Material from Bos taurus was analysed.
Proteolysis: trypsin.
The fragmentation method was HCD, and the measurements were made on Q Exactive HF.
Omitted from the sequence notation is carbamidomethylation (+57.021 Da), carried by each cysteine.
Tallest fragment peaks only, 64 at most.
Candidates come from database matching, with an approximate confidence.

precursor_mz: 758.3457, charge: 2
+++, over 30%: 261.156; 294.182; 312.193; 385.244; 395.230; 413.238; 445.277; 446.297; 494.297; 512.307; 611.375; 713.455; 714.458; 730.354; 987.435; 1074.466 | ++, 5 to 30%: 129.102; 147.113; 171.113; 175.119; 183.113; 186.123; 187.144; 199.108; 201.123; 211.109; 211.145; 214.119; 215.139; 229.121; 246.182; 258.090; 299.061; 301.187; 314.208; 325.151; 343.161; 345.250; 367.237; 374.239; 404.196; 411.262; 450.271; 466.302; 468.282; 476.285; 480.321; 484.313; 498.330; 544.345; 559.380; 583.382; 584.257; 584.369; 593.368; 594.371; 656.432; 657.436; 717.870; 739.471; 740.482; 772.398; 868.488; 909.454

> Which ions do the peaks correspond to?
147.113 (y1+ +K), 404.196 (y3+ +PC), 730.354 (y6+ +PTQ), 987.435 (y8+ +PC), 1074.466 (y9+ +S), 229.121 (b2+ +EV), 343.161 (b3+ +N), 129.102 (y1-H2O+), 211.109 (b2-H2O+), 325.151 (b3-H2O+), 201.123 (a2+)

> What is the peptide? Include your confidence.
  EVNVSPCPTQPCK (0.99)

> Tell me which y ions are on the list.
y1, y3, y6, y8 and y9.